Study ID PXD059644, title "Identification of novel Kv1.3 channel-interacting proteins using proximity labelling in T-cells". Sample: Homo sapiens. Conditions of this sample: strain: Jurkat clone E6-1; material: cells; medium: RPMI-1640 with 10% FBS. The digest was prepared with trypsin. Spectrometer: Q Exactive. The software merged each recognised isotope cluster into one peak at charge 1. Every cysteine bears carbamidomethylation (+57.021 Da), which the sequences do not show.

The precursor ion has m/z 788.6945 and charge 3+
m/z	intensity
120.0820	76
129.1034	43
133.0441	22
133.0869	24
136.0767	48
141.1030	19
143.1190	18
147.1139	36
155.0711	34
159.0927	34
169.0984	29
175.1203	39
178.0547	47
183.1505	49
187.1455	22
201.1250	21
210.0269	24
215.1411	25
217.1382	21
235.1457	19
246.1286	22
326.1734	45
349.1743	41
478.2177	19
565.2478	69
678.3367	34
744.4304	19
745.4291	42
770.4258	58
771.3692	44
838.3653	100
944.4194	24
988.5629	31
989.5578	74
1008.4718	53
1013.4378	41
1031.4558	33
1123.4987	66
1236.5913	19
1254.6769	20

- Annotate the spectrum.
  147.11 (y1 +K); 349.17 (y3 +SD); 478.22 (y4 +E); 565.25 (y5 +S); 678.34 (y6 +L); 838.37 (y7 +C); 1008.47 (y9 +GI); 1123.50 (y10 +D); 1236.59 (y11 +L); 169.10 (b2 +AP); 944.42 (b10); 1031.46 (b11 +S); 129.10 (y1-H2O); 1013.44 (b11-H2O); 141.10 (a2); 326.17 (int PLD); 133.04 (Imm-C(cam))

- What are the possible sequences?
  APVSVSCGGESPLDGICLSESDK
ID confidence: confident, 99%
Lower-ranked matches: -